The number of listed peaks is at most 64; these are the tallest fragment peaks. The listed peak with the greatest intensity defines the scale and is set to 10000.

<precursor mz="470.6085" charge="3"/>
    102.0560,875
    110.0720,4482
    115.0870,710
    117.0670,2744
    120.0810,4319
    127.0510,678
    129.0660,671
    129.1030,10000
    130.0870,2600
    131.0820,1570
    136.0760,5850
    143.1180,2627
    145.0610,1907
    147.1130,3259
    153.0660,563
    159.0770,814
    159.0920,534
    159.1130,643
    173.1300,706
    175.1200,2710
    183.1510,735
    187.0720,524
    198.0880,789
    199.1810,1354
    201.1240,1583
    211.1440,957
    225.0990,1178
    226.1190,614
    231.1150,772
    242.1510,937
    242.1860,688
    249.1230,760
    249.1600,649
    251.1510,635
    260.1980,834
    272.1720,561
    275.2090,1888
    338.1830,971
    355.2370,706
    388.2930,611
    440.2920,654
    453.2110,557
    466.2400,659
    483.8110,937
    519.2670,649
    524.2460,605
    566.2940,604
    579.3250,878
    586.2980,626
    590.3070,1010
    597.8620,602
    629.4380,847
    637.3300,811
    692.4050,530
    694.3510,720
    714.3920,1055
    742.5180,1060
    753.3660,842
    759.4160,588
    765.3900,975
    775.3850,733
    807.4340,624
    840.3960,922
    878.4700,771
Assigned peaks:
ion	m/z
y1	147.11
y2	275.21
y3	388.29
y5	629.44
y6	742.52
y7 2+	440.29
y8 2+	483.81
y10 2+	597.86
b2	145.06
y1-H2O	129.10
y1-NH3	130.09
b2-H2O	127.05
b3-H2O	198.09
a2	117.07
internal LSH	338.18
internal IQI	355.24
internal DLSH	453.21
internal SHIQ	466.24
immonium H	110.07
Top hit: GSADLSHIQIIKK
Confidence: 99%
Elemental formula: C62H108N18O19
Share of listed intensity explained: 43%
Cleavages seen: 9 of 12
Protein match: T-complex protein 1 subunit beta (NCU02207, Q7S465)
Position in protein: 189-201
Taxon: Neurospora crassa
Neutral mass: 1408.804 Da
Order taken from the database: G1-S2, D4-L5, Q9-I10

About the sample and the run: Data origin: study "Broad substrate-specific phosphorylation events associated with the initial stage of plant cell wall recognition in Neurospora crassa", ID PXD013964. The material is from Neurospora crassa. Protease: trypsin. The data come from Q Exactive.